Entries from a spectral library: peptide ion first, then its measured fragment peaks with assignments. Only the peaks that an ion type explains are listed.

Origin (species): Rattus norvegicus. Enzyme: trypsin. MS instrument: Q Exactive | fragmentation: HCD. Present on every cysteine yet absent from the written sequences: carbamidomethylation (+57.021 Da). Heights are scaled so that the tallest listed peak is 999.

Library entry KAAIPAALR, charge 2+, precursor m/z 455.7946
527.329=999 (y5), 175.119=927 (y1), 782.488=535 (y8), 711.452=476 (y7), 158.092=332 (y1-NH3),
183.113=243 (b2-NH3), 271.177=172 (b3), 640.411=157 (y6), 254.149=126 (b3-NH3)
P(correct): 0.99